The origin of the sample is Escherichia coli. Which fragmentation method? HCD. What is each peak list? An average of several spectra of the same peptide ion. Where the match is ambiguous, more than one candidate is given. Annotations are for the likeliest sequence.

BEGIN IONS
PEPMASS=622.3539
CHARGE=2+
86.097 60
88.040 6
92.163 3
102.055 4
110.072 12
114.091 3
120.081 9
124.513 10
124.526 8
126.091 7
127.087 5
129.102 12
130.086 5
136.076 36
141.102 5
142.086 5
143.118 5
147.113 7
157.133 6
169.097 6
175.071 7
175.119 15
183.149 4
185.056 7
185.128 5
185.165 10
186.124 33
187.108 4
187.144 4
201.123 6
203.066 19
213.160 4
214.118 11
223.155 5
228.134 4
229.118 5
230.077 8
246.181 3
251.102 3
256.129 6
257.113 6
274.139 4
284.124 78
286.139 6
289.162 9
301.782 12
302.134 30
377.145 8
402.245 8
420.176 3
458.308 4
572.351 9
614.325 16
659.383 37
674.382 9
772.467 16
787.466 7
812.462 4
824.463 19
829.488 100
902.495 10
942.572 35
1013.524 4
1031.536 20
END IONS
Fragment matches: immonium L/I = 86.097 | a1 = 88.040 | immonium K(ac)-NH3 = 126.091 | immonium K(ac) = 143.118 | internal SV-H2O = 169.097 | a2 = 175.071 | y1 = 175.119 | b2-H2O = 185.056 | internal VI-CO = 185.165 | internal SV = 187.108 | internal LS = 201.123 | b2 = 203.066 | internal VI = 213.160 | internal IN = 228.134 | a3 = 274.139 | b3-H2O = 284.124 | y2 = 289.162 | b3 = 302.134 | y3 = 402.245 | y4 = 572.351 | y5 = 659.383 | y6 = 772.467 | y7-NH3 = 812.462 | y7 = 829.488 | y8 = 942.572
Best hit: DSVIGLSK[Acetyl]INR
Estimated confidence: very high
Other candidates: none
Elemental formula: C53H94N16O18; Calculated mass: 1242.6932 Da; Intensity explained: 59%; Bond coverage: 9 of 10; Taxon: Escherichia coli